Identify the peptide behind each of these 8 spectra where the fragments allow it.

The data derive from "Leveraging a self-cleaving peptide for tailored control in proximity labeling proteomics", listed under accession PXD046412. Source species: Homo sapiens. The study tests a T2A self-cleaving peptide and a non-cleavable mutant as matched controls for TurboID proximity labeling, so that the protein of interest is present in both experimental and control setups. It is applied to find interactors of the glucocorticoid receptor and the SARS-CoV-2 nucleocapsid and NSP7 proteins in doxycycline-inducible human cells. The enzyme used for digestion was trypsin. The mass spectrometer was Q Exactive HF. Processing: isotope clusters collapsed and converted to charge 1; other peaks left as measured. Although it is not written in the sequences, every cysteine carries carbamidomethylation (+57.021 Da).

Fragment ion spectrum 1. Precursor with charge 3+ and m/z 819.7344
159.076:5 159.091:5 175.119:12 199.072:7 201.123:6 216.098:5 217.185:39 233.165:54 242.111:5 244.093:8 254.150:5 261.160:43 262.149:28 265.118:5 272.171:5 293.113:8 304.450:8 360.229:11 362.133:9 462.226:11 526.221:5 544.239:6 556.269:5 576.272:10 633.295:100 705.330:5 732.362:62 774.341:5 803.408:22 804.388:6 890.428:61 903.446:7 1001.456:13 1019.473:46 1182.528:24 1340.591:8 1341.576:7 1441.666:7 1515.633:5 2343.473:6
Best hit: unassigned

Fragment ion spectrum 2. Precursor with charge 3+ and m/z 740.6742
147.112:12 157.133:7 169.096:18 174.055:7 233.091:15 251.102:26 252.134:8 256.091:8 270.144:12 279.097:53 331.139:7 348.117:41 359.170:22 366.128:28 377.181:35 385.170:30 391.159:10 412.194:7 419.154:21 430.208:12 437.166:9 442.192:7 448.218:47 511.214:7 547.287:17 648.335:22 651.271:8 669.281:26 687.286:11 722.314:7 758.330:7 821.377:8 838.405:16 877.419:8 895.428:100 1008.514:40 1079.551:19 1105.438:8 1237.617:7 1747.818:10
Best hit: unidentified

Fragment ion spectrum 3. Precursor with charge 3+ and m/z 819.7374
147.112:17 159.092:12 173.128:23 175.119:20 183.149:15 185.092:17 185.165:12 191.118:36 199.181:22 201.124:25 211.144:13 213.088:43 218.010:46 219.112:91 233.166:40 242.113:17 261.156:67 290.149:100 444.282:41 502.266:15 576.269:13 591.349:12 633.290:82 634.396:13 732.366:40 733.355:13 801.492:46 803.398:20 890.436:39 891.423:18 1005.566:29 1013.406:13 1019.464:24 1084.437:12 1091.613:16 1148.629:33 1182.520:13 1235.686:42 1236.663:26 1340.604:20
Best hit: no peptide assigned

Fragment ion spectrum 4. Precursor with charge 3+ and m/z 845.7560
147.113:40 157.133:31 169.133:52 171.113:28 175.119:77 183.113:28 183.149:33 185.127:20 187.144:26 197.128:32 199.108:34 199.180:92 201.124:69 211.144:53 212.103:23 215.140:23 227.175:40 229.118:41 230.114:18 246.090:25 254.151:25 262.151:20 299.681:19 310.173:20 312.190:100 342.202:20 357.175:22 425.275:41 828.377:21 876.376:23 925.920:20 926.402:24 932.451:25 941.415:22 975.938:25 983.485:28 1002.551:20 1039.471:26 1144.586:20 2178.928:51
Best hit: none found

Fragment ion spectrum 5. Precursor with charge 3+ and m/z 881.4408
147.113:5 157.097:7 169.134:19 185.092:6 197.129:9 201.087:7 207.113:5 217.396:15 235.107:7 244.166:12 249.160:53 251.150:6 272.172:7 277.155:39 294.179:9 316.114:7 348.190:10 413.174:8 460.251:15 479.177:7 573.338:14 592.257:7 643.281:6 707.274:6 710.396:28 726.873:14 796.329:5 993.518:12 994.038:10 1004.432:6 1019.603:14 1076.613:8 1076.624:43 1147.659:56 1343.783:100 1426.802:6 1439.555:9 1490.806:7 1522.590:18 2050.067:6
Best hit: no reliable match

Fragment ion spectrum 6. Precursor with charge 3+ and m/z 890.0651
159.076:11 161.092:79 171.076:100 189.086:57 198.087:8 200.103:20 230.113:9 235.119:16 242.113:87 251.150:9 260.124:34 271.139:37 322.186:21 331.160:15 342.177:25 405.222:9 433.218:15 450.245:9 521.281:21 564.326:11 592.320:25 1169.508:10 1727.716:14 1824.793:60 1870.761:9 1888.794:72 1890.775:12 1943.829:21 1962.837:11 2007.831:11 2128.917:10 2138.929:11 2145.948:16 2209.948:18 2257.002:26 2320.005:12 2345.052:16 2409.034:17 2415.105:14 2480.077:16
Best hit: unidentified

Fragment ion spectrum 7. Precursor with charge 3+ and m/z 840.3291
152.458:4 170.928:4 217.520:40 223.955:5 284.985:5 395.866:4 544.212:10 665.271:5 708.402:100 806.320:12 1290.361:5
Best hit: (ac)-M(ox)GNEASYPAEM(ox)CSHFDNDEIK
Reliability: low
Other possibilities: -
Annotated peaks: 806.320 (y13(2+))

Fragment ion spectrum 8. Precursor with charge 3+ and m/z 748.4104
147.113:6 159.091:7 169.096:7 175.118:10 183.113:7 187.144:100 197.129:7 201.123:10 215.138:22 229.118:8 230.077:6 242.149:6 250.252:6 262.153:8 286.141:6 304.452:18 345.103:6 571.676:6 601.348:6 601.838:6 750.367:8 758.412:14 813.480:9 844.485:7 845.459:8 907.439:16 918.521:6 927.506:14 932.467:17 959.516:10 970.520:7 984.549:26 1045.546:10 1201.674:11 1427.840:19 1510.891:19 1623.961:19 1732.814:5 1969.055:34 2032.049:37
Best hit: unidentified